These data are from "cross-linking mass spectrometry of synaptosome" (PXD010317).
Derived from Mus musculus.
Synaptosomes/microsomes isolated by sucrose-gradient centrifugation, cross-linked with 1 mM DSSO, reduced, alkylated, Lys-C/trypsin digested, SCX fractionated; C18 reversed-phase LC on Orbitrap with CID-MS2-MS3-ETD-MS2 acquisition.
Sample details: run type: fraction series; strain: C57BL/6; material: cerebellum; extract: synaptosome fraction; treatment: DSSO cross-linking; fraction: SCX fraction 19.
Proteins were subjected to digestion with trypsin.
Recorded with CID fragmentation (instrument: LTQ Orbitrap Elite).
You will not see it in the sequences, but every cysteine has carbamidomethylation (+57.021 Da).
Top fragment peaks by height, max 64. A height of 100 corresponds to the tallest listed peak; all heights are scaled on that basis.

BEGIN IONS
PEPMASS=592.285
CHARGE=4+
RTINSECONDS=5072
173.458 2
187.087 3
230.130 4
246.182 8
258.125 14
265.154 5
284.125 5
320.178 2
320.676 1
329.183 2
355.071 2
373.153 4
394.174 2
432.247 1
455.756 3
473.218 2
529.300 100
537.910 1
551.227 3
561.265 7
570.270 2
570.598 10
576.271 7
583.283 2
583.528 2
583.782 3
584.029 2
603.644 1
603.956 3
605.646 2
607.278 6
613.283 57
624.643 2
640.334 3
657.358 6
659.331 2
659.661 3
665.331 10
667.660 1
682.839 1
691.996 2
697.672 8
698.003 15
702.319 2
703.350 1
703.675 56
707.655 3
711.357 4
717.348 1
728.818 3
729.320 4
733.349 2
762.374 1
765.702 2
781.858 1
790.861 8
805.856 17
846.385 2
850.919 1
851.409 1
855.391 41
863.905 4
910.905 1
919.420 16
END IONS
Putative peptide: AWDWRETGTEHSPGVQPADVK (very high, 99%)
Modified residues: none | Elemental formula: C104H152N30O34 | Calculated mass: 2365.1087 Da | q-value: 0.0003 | Protein match: Mth938 domain-containing protein (Aamdc, Q8R0P4) | Location: 35-55 | Organism: Mus musculus | Precursor neutral mass: 2365.111 Da | Order not shown by the fragments: W4-T7, G8-S12, P13-G14, A18-D19, V20-K21
Peak annotations: y5 = 529.30 | b16³⁺ = 613.28 | y19³⁺ = 703.68 | b15²⁺ = 855.39 | b14²⁺ = 805.86 | b16²⁺ = 919.42 | b2 = 258.13 | b15³⁺ = 570.60 | y18³⁺ = 665.33 | y2 = 246.18 | y6 = 657.36 | y5²⁺ = 265.15 | PAD internal = 284.13 | y14²⁺ = 711.36 | b3 = 373.15 | a2 = 230.13 | b12²⁺ iso1 = 729.32 | b19³⁺ = 707.66 | y6-NH3 = 640.33 | y9²⁺ = 455.76 | b12²⁺ = 728.82 | b7²⁺ = 473.22 | b15-H2O²⁺ = 846.39 | y6-H2O²⁺ = 320.18 | y6²⁺ = 329.18 | y20³⁺ = 765.70 | y4 = 432.25 | b16-NH3²⁺ = 910.91